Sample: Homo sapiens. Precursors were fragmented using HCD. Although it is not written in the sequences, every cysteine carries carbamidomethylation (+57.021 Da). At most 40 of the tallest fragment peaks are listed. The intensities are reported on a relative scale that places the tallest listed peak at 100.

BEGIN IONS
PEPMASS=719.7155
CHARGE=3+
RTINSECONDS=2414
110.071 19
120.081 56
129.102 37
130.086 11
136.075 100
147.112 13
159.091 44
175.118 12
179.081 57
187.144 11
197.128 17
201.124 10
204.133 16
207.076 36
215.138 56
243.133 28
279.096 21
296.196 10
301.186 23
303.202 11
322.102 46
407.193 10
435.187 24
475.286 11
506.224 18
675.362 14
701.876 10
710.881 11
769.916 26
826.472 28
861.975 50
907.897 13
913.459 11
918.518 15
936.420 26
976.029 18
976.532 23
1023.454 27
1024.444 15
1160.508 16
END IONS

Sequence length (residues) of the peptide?
19 residues.

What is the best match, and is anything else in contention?
(carb)-YDIALVQEVRDSHLTAVGK
Chance of being right: 0.99
Competing matches: none in contention

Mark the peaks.
110.07 (immonium H); 129.10 (y1-H2O); 130.09 (y1-NH3); 136.08 (immonium Y); 147.11 (y1); 179.08 (a1); 187.14 (int(LT-CO)); 197.13 (int(LT-H2O)); 204.13 (y2); 207.08 (b1); 215.14 (int(LT)); 303.20 (y3); 322.10 (b2); 407.19 (a3); 435.19 (b3); 475.29 (y5); 506.22 (b4); 769.92 (y14^2+); 861.98 (y16^2+); 918.52 (y17^2+); 976.03 (y18^2+); 976.53 (y18^2+ isotope)

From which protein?
Deoxyribonuclease-1 (DNASE1, P24855), residues 54 to 72.